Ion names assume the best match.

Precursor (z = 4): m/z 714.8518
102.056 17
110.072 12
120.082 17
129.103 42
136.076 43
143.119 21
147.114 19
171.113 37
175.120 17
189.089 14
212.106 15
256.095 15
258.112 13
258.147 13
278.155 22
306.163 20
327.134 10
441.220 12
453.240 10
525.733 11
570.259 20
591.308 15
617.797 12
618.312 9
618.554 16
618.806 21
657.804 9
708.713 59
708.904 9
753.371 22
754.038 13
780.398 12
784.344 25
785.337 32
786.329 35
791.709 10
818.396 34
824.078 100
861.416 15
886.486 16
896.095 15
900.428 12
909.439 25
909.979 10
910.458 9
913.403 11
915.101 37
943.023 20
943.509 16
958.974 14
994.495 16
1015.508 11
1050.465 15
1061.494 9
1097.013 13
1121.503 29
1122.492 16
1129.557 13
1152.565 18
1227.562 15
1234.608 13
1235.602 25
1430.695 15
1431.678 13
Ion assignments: 147.114 [y1 +K]; 278.155 [y2 +M]; 441.220 [y3 +Y]; 570.259 [y4 +E]; 913.403 [y7 +EVD]; 1050.465 [y8 +H]; 525.733 [y8 2+]; 1121.503 [y9 +A]; 617.797 [y10 2+ +L]; 994.495 [y16 2+]; 1129.557 [y19 2+ +NGV]; 753.371 [y19 3+]; 791.709 [y20 3+ +D]; 1235.602 [y21 2+ +P]; 824.078 [y21 3+]; 896.095 [y23 3+ +SE]; 915.101 [y24 3+ +G]; 171.113 [b2 +IG]; 258.147 [b3 +S]; 129.103 [y1-H2O]; 143.119 [a2]; 327.134 [internal PDN]; 102.056 [imm E]; 110.072 [imm H]; 120.082 [imm F]; 136.076 [imm Y]
Leading candidate: IGSEPDNGVNKLFNHLAHEVDEYMK (99%)
Modified residues: none; Calculated monoisotopic mass: 2855.3548 Da; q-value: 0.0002; Source protein: Uncharacterized protein (C3Y92_08715, A0A4V0YQS3); Measured neutral mass: 2855.378 Da

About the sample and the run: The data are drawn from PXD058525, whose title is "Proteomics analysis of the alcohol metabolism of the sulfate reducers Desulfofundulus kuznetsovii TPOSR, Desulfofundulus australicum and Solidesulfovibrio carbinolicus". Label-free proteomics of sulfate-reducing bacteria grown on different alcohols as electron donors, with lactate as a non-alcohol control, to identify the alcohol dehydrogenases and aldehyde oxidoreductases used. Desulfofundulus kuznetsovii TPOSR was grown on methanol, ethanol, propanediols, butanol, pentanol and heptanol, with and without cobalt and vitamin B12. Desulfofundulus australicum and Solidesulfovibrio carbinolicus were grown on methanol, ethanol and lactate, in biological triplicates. Conditions of this sample: material: cells; genotype: wild type; treatment: electron donor: methanol; dose: 20 mM; medium: sulfate basal medium with cobalt and vitamin B12; time: mid-exponential phase. Enzyme used for proteolysis: trypsin. The instrument was Orbitrap Exploris 480, and the fragmentation method was HCD.